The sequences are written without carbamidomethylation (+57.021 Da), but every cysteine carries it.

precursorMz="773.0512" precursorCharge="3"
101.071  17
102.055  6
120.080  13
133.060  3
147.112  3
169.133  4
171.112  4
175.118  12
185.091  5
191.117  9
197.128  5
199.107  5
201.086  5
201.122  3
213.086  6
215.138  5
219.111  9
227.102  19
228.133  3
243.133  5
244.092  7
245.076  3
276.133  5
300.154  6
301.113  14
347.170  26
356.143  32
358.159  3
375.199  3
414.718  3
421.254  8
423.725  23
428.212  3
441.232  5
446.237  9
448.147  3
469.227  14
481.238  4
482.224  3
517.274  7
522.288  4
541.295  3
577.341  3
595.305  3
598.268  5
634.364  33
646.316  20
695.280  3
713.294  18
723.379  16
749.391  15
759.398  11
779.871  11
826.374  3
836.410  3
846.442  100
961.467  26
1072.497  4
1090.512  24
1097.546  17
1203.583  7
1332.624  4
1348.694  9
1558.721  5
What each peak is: 175.118 -> y1, 421.254 -> y3, 577.341 -> y5, 634.364 -> y6, 749.391 -> y7, 375.199 -> y7²⁺, 846.442 -> y8, 423.725 -> y8²⁺, 961.467 -> y9, 481.238 -> y9²⁺, 1090.512 -> y10, 1332.624 -> y12, 1558.721 -> y14, 779.871 -> y14²⁺, 836.410 -> y15²⁺, 219.111 -> b2, 347.170 -> b3, 446.237 -> b4, 517.274 -> b5, 646.316 -> b6, 759.398 -> b7, 414.718 -> y8-H2O²⁺, 1072.497 -> y10-H2O, 191.117 -> a2, 171.112 -> internal-VA, 185.091 -> internal-DP-CO, 199.107 -> internal-PE-CO, 201.086 -> internal-AE, 213.086 -> internal-DP, 215.138 -> internal-EI-CO, 227.102 -> internal-PE, 228.133 -> internal-QV, 243.133 -> internal-EI, 245.076 -> internal-ED, 276.133 -> internal-FQ, 300.154 -> internal-VAE, 356.143 -> internal-PEE, 358.159 -> internal-IED, 428.212 -> internal-QVAE, 469.227 -> internal-EIPE, 598.268 -> internal-PEEIE, 713.294 -> internal-PEEIED, 101.071 -> immonium Q, 102.055 -> immonium E, 120.080 -> immonium F
Proposed peptide: AFQVAEIPEEIEDPDGGVFVR, probability 99%
Mods: none; Monoisotopic mass: 2316.1274 Da; Bonds covered: 15 of 20; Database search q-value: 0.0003; From protein: Protein LONG AFTER FAR-RED 3-like (LOC116297301, A0A6P8I8H4); Order not shown by the fragments: A1-F2, P8-E9, E10-I11, G17-V18, F19-V20

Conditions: The biological material was derived from Actinia fragacea. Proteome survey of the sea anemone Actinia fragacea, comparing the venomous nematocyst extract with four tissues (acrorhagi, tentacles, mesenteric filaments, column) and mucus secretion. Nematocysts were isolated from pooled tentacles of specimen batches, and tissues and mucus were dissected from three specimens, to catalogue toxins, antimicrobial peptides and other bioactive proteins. Conditions of this sample: extract: SDT buffer protein extract, trypsin digest. Protease for the digest: trypsin. The data come from Q Exactive HF.